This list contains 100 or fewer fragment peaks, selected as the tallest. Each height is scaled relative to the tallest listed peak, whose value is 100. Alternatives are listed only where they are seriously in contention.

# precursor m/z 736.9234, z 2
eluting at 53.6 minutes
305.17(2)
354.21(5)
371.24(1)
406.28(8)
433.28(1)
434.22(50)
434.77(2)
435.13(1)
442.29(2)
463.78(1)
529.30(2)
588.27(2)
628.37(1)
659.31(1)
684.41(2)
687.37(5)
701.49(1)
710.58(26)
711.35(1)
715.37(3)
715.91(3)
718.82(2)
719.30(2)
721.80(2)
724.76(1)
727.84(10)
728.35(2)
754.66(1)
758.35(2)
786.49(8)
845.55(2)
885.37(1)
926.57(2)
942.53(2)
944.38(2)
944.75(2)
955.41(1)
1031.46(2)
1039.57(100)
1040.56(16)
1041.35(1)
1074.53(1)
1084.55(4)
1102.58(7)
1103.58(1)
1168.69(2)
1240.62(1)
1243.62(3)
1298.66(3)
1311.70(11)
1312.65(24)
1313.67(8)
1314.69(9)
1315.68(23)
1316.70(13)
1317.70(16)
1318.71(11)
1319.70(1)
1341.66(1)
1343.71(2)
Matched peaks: y3 at 371.24, y4 at 442.29, y5 at 529.30, y7 at 715.37, y8 at 786.49, y10 at 942.53, y11 at 1039.57, b1 at 434.22, b4 at 687.37, b5 at 758.35, b7 at 944.38, b8 at 1031.46, b9 at 1102.58, b11 at 1298.66, y3-NH3 at 354.21, b9-H2O at 1084.55, a1 at 406.28, precursor-H2O(2+) at 727.84, y11 isotope at 1040.56, b9 isotope at 1103.58
Shortlist: {"(+304.21)-EPGVASVSAPVR": "99%"}
Calculated monoisotopic mass: 1471.8319 Da
Mass error: +0.2 ppm
Backbone bonds with an ion: 8 of 11
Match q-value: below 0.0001
Neutral mass: 1471.832 Da

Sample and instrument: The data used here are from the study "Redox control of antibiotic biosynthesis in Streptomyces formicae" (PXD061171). The biological material was derived from Streptomyces formicae. Recorded for this sample: material: whole-cell biomass; medium: SFM agar; time: 5 days growth. Digestion of the proteins employed trypsin. Tandem mass spectra were obtained on Orbitrap Eclipse by means of CID fragmentation. Fragments were measured at unit resolution, so match them within 0.5 m/z.